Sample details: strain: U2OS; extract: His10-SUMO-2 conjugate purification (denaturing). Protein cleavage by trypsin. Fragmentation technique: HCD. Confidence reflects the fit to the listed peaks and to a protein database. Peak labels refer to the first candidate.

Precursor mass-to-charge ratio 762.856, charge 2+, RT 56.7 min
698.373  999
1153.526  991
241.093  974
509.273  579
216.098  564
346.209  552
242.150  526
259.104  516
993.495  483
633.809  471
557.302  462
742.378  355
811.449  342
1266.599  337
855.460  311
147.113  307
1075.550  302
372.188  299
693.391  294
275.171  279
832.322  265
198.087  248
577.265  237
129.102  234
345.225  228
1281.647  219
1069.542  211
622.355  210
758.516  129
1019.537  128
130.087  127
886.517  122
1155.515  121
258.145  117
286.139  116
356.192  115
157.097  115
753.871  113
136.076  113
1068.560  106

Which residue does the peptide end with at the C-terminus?
Residue: lysine (K).

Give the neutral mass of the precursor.
Evaluating 2 × (m/z − 1.00728) gives 1523.697 Da.

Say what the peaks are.
1153.526 -> y10 | 241.093 -> b2-H2O | 509.273 -> y4 | 346.209 -> y3 | 242.150 -> QI internal | 259.104 -> b2 | 993.495 -> y9 | 633.809 -> y11++ | 1266.599 -> y11 | 147.113 -> y1 | 372.188 -> b3 | 693.391 -> y6 | 275.171 -> y2 | 832.322 -> b7 | 577.265 -> y10++ | 129.102 -> y1-H2O | 622.355 -> y5 | 130.087 -> y1-NH3 | 258.145 -> y2-NH3 | 136.076 -> imm. Y

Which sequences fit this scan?
  [Carbamyl]-SQIC[Carbamidomethyl]DNAALYAQK, probability 99%

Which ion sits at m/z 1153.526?
The m/z 1153.526 peak is y10, meaning the last 10 residues (CDNAALYAQK), charge 1+.

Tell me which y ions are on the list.
y1, y2, y3, y4, y5, y6, y9, y10 and y11.

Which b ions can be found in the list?
b2, b3 and b7.